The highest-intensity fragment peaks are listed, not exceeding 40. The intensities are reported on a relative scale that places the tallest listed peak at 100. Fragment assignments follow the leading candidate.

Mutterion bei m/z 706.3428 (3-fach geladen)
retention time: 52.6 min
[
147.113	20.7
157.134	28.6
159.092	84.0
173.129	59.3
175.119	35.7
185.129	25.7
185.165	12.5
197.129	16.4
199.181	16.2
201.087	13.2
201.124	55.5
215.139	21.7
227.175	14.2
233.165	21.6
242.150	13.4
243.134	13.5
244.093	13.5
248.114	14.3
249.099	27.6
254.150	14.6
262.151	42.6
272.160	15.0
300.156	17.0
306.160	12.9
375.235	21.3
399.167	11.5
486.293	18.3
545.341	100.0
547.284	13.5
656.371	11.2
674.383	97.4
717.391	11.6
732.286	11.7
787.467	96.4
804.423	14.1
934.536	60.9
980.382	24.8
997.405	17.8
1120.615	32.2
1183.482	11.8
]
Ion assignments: 175.119 y1, 262.151 y2, 375.235 y3, 545.341 y5, 674.383 y6, 787.467 y7, 934.536 y8, 1120.615 y9, 399.167 b7(2+), 997.405 b9, 1183.482 b10, 656.371 y6-H2O, 248.114 b2-H2O, 249.099 b2-NH3, 980.382 b9-NH3, 173.129 int LS-CO, 199.181 int LL-CO, 201.087 int AE, 201.124 int LS, 215.139 int IE-CO, 227.175 int LL, 243.134 int IE, 300.156 int IEG, 159.092 Imm-W
Proposed peptides:
  QHPGETM(ox)AEWFIEGLLSR	high
Mods: oxidation on M7; Elemental formula: C94H141N25O29S; Mass error: +0.8 ppm; Share of listed intensity explained: 77%; Cleavages seen: 9 of 17; Source protein: Zinc carboxypeptidase (VSAL_II0079, B6EQ65); Position in protein: 165-182; Protein's organism: Aliivibrio salmonicida; Observed mass: 2116.007 Da; Residues whose order the peaks leave open: Q1-M7, A8-E9, G14-L15

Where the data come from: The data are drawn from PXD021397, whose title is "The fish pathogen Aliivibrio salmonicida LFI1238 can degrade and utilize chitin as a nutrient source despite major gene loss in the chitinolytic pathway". Material from Aliivibrio salmonicida LFI1238 was analysed. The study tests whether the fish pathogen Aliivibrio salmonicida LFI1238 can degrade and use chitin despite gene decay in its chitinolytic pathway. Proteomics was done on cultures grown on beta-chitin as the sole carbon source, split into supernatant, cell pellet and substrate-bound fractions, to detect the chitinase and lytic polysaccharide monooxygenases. Conditions of this sample: strain: LFI1238; medium: minimal medium with 1% beta-chitin as sole carbon source; time: mid-exponential phase. Digestion was done with trypsin. These are HCD spectra acquired on Q Exactive.